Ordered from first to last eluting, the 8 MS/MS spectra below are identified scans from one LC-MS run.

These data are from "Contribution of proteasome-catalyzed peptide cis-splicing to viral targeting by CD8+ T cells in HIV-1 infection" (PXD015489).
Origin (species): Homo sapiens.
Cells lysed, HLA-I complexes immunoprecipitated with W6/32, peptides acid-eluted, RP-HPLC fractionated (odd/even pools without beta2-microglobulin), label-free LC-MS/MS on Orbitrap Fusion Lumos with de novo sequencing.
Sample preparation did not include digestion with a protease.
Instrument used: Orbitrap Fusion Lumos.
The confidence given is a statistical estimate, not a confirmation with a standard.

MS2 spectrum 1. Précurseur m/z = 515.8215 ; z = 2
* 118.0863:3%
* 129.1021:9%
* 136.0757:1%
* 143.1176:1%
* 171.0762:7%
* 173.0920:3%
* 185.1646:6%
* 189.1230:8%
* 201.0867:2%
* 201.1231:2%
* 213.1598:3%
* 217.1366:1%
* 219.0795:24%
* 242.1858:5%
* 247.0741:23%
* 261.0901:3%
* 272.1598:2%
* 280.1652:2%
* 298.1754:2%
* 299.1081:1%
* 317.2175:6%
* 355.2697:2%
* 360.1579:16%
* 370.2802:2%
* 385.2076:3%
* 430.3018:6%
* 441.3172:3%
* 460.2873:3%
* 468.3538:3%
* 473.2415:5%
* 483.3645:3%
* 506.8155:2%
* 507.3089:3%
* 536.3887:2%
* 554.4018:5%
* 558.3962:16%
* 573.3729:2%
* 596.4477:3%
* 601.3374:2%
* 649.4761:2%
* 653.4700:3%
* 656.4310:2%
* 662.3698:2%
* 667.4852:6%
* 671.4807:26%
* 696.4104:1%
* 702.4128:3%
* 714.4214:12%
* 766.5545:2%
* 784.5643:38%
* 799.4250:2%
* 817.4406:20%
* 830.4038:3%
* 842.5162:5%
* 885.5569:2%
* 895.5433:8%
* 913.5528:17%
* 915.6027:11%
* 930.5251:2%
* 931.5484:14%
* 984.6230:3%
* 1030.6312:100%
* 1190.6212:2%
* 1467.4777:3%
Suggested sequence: DMLLKIKAV (0.99)
Modified residues: none
Theoretical neutral mass: 1029.6256 Da
Neutral mass: 1029.628 Da
What each peak is:
| m/z | ion |
|---|---|
| 118.09 | y1 |
| 189.12 | y2 |
| 219.08 | a2 |
| 242.19 | LK internal |
| 247.07 | b2 |
| 317.22 | y3 |
| 355.27 | LLK internal |
| 360.16 | b3 |
| 370.28 | KIK internal |
| 430.30 | y4 |
| 441.32 | KIKA internal |
| 468.35 | LLKI internal |
| 473.24 | b4 |
| 483.36 | LKIK internal |
| 506.82 | p-H2O++ |
| 507.31 | p-NH3++ |
| 558.40 | y5 |
| 601.34 | b5 |
| 671.48 | y6 |
| 696.41 | b6-H2O |
| 714.42 | b6 |
| 784.56 | y7 |
| 842.52 | b7 |
| 885.56 | a8 |
| 895.54 | b8-H2O |
| 913.55 | b8 |
| 915.60 | y8 |
| 1030.63 | p |
Another precursor seems to contribute: VLDELTLAR [z=2] - b2 213.16, y4 460.29, y5 573.37, y6 702.41, y7 817.44, y8 930.53

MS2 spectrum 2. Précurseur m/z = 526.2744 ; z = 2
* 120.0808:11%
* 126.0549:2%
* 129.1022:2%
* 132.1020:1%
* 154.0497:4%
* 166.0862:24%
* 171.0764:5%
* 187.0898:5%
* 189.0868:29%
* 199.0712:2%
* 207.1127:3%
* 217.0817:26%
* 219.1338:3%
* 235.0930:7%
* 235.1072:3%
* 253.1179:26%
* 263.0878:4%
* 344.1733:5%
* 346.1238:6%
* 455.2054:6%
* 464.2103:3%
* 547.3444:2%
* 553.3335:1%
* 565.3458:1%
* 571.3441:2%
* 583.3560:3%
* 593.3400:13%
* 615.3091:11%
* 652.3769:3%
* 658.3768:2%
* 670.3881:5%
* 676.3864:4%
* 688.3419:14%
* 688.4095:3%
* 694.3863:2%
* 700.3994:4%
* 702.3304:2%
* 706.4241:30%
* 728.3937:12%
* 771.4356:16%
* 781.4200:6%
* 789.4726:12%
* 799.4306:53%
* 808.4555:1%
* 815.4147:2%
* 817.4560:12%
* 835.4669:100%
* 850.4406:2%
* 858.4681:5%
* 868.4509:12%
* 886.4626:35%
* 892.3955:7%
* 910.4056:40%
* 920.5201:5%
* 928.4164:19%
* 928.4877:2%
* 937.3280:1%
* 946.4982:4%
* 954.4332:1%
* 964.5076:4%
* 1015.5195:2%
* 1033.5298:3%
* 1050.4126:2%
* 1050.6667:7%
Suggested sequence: SEELRLASF (0.99)
Modified residues: none
Theoretical neutral mass: 1050.5346 Da
Neutral mass: 1050.534 Da
What each peak is:
| m/z | ion |
|---|---|
| 120.08 | immonium F |
| 166.09 | y1 |
| 189.09 | a2 |
| 199.07 | b2-H2O |
| 217.08 | b2 |
| 235.11 | y2-H2O |
| 253.12 | y2 |
| 346.12 | b3 |
| 593.34 | y5 |
| 615.31 | b5 |
| 688.41 | y6-H2O |
| 700.40 | a6 |
| 706.42 | y6 |
| 728.39 | b6 |
| 771.44 | a7 |
| 781.42 | b7-H2O |
| 799.43 | b7 |
| 817.46 | y7-H2O |
| 835.47 | y7 |
| 858.47 | a8 |
| 868.45 | b8-H2O |
| 886.46 | b8 |
| 946.50 | y8-H2O |
| 964.51 | y8 |

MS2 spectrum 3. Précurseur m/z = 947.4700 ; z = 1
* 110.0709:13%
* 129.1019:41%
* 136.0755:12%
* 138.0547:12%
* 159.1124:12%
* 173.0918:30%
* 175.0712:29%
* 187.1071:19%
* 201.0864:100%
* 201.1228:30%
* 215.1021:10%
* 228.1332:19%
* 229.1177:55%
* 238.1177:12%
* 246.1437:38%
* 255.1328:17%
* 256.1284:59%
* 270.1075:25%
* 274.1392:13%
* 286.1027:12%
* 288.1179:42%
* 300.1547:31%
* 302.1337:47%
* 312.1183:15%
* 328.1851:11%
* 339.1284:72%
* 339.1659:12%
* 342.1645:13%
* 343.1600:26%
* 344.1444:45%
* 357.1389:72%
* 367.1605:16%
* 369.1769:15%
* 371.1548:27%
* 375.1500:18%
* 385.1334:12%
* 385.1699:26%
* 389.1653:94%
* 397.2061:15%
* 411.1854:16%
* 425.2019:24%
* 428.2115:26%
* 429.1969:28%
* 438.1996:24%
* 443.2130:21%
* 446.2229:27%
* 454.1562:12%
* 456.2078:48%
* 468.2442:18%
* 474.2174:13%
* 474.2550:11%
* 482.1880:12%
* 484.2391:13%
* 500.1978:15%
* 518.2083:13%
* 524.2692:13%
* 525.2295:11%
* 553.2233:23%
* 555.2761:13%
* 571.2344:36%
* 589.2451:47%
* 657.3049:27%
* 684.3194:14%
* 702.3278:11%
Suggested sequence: AESSVDLNL (0.99)
Modified residues: none
Theoretical neutral mass: 946.4607 Da
Neutral mass: 946.463 Da
What each peak is:
| m/z | ion |
|---|---|
| 173.09 | a2 |
| 201.09 | b2 |
| 228.13 | y2-H2O |
| 246.14 | y2 |
| 256.13 | SSV-H2O internal |
| 274.14 | SSV internal |
| 288.12 | b3 |
| 302.13 | SVD internal |
| 328.19 | VDL internal |
| 343.16 | DLN internal |
| 357.14 | b4-H2O |
| 375.15 | b4 |
| 389.17 | SSVD internal |
| 446.22 | a5 |
| 456.21 | b5-H2O |
| 474.22 | b5 |
| 474.26 | y4 |
| 571.23 | b6-H2O |
| 589.25 | b6 |
| 684.32 | b7-H2O |
| 702.33 | b7 |

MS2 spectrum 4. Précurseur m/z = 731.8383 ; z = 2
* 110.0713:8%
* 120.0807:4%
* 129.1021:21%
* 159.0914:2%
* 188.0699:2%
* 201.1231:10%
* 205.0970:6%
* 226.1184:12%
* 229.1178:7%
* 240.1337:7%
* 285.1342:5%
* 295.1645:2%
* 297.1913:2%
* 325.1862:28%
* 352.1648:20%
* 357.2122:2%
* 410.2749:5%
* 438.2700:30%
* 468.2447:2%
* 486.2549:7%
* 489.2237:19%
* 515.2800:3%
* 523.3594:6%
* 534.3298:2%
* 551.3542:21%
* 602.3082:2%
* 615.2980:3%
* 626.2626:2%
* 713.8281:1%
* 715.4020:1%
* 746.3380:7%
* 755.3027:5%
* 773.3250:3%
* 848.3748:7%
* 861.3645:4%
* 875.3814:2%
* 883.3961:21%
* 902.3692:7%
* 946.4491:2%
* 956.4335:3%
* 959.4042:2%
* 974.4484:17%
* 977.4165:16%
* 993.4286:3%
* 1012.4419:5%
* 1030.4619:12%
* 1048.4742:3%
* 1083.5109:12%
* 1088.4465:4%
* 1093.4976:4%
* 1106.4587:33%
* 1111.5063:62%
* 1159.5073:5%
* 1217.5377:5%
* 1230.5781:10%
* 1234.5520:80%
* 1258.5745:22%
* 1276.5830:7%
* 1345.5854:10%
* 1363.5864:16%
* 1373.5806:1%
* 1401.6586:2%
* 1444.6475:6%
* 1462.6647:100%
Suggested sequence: VEKEEDMIHFW (0.98)
Modified residues: none
Theoretical neutral mass: 1461.6599 Da
Neutral mass: 1461.662 Da
What each peak is:
| m/z | ion |
|---|---|
| 110.07 | immonium H |
| 120.08 | immonium F |
| 159.09 | immonium W |
| 201.12 | a2 |
| 205.10 | y1 |
| 229.12 | b2 |
| 285.13 | HF internal |
| 352.16 | y2 |
| 357.21 | b3 |
| 468.24 | b4-H2O |
| 486.25 | b4 |
| 489.22 | y3 |
| 602.31 | y4 |
| 615.30 | b5 |
| 848.37 | y6 |
| 861.36 | b7 |
| 946.45 | a8 |
| 956.43 | b8-H2O |
| 959.40 | y7-H2O |
| 974.45 | b8 |
| 977.42 | y7 |
| 1083.51 | a9 |
| 1088.45 | y8-H2O |
| 1093.50 | b9-H2O |
| 1106.46 | y8 |
| 1111.51 | b9 |
| 1217.54 | y9-NH3 |
| 1230.58 | a10 |
| 1234.55 | y9 |
| 1258.57 | b10 |
| 1345.59 | y10-H2O |
| 1363.59 | y10 |
| 1462.66 | p |

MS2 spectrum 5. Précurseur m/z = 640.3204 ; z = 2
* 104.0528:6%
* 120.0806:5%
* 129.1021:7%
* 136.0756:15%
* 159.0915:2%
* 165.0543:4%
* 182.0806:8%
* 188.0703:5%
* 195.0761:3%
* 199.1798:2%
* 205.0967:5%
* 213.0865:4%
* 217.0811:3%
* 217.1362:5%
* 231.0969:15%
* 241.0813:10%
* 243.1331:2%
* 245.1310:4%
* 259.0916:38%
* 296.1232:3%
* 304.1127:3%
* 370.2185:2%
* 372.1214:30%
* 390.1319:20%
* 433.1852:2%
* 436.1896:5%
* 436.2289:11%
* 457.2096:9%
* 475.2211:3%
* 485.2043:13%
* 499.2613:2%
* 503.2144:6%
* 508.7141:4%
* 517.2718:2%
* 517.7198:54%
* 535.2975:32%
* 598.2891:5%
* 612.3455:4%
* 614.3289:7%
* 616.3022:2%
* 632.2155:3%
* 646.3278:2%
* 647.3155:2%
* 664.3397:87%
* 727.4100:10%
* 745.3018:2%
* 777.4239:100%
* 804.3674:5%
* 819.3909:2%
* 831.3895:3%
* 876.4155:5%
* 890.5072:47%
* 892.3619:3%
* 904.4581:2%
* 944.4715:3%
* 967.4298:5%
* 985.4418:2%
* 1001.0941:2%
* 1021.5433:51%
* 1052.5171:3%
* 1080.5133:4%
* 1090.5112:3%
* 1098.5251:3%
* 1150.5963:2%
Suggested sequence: EEMLLEVNRF (0.99)
Modified residues: none
Theoretical neutral mass: 1278.6278 Da
Neutral mass: 1278.626 Da
What each peak is:
| m/z | ion |
|---|---|
| 104.05 | immonium M |
| 120.08 | immonium F |
| 217.14 | ML-CO internal |
| 231.10 | a2 |
| 241.08 | b2-H2O |
| 243.13 | LE internal |
| 245.13 | ML internal |
| 259.09 | b2 |
| 370.22 | VNR internal |
| 372.12 | b3-H2O |
| 390.13 | b3 |
| 436.23 | y3 |
| 475.22 | a4 |
| 485.20 | b4-H2O |
| 499.26 | EVNR internal |
| 503.21 | b4 |
| 535.30 | y4 |
| 598.29 | b5-H2O |
| 616.30 | b5 |
| 646.33 | y5-H2O |
| 647.32 | y5-NH3 |
| 664.34 | y5 |
| 777.42 | y6 |
| 890.51 | y7 |
| 1021.54 | y8 |
| 1150.60 | y9 |
Another precursor seems to contribute: EEMYIRYLY [z=2] - y1 182.08, y4 614.33, y5 727.41, b7 985.44, b8 1098.53

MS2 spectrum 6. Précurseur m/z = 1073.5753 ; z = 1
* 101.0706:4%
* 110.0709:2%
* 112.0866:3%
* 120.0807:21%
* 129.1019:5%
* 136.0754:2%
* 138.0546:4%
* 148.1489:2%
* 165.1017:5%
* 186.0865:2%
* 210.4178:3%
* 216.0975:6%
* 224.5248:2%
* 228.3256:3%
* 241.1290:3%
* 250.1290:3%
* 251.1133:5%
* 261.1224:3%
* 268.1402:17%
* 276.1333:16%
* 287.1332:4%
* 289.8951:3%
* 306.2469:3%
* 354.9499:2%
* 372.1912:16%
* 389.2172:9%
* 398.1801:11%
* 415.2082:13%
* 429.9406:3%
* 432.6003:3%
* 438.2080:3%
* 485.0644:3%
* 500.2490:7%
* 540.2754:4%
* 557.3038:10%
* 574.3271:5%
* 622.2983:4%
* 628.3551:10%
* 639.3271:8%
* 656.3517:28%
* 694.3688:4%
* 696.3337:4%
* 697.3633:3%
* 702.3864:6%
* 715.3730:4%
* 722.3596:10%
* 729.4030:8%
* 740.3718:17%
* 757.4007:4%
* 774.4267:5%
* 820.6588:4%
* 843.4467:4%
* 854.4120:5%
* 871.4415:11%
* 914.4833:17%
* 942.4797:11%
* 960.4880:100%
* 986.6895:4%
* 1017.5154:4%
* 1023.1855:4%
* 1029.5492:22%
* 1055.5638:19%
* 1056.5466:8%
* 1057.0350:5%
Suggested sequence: (-17.03)-QLFQRTNAL (0.99)
Modified residues: cyclisation to pyroglutamate on the N-terminus
Theoretical neutral mass: 1072.5665 Da
Neutral mass: 1072.568 Da
What each peak is:
| m/z | ion |
|---|---|
| 101.07 | immonium Q |
| 112.09 | immonium R-NH3 |
| 120.08 | immonium F |
| 287.13 | TNA internal |
| 372.19 | b3 |
| 389.22 | LFQ internal |
| 500.25 | b4 |
| 557.30 | y5-NH3 |
| 574.33 | y5 |
| 628.36 | a5 |
| 639.33 | b5-NH3 |
| 656.35 | b5 |
| 702.39 | y6 |
| 729.40 | a6 |
| 740.37 | b6-NH3 |
| 757.40 | b6 |
| 843.45 | a7 |
| 854.41 | b7-NH3 |
| 871.44 | b7 |
| 914.48 | a8 |
| 942.48 | b8 |
| 1055.56 | p-H2O |
| 1056.55 | p-NH3 |

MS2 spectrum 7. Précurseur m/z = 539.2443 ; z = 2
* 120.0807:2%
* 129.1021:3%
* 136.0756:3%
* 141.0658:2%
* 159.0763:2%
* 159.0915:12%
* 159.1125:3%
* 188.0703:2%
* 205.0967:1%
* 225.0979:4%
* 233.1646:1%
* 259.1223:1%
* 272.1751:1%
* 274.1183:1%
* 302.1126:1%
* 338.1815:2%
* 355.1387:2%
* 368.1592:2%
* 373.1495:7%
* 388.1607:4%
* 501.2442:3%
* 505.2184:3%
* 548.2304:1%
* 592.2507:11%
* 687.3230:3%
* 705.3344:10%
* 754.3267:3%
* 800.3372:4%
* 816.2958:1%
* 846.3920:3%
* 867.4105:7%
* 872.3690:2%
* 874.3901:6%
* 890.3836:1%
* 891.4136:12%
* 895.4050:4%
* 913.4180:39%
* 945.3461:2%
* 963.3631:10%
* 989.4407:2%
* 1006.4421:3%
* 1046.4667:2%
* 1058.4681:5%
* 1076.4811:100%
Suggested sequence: ADWLSHYW (0.99)
Modified residues: none
Theoretical neutral mass: 1076.4716 Da
Neutral mass: 1076.474 Da
What each peak is:
| m/z | ion |
|---|---|
| 136.08 | immonium Y |
| 159.08 | a2 |
| 159.09 | immonium W |
| 205.10 | y1 |
| 338.18 | LSH internal |
| 355.14 | b3-H2O |
| 368.16 | y2 |
| 373.15 | b3 |
| 388.16 | SHY internal |
| 501.24 | LSHY internal |
| 505.22 | y3 |
| 592.25 | y4 |
| 687.32 | y5-H2O |
| 705.33 | y5 |
| 891.41 | y6 |
| 1006.44 | y7 |

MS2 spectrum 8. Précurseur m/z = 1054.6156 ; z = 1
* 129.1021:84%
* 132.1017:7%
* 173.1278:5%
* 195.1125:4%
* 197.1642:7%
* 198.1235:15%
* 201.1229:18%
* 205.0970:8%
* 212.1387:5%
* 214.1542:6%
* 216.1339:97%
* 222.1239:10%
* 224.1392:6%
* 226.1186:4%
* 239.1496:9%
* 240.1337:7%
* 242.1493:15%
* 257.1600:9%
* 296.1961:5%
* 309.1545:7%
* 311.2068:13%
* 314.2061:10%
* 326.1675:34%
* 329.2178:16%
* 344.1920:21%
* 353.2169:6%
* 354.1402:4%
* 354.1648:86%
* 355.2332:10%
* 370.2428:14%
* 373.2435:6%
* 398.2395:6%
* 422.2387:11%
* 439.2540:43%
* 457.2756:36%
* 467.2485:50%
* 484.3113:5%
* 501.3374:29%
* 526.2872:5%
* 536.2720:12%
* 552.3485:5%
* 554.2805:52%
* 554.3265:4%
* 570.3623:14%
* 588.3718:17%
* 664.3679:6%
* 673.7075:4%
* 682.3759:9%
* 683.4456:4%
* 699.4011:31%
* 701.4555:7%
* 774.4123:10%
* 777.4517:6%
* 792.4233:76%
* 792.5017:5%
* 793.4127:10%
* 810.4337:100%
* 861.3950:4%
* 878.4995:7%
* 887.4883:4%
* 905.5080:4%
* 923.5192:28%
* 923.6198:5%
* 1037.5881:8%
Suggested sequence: (-17.03)-QEILSKQLL (0.99)
Modified residues: cyclisation to pyroglutamate on the N-terminus
Theoretical neutral mass: 1053.6070 Da
Neutral mass: 1053.608 Da
What each peak is:
| m/z | ion |
|---|---|
| 132.10 | y1 |
| 173.13 | LS-CO internal |
| 198.12 | SK-H2O internal |
| 201.12 | LS internal |
| 214.15 | QL-CO internal |
| 216.13 | SK internal |
| 242.15 | QL internal |
| 257.16 | KQ internal |
| 296.20 | ILS-H2O internal |
| 311.21 | LSK-H2O internal |
| 314.21 | ILS internal |
| 326.17 | a3 |
| 329.22 | LSK internal |
| 344.19 | SKQ internal |
| 354.16 | b3 |
| 355.23 | y3-H2O |
| 370.24 | KQL internal |
| 373.24 | y3 |
| 439.25 | a4 |
| 457.28 | LSKQ internal |
| 467.25 | b4 |
| 484.31 | y4-NH3 |
| 501.34 | y4 |
| 526.29 | a5 |
| 536.27 | b5-H2O |
| 554.28 | b5 |
| 570.36 | y5-H2O |
| 588.37 | y5 |
| 664.37 | b6-H2O |
| 682.38 | b6 |
| 683.45 | y6-H2O |
| 701.46 | y6 |
| 792.42 | b7-H2O |
| 793.41 | b7-NH3 |
| 810.43 | b7 |
| 905.51 | b8-H2O |
| 923.52 | b8 |
| 1037.59 | p-NH3 |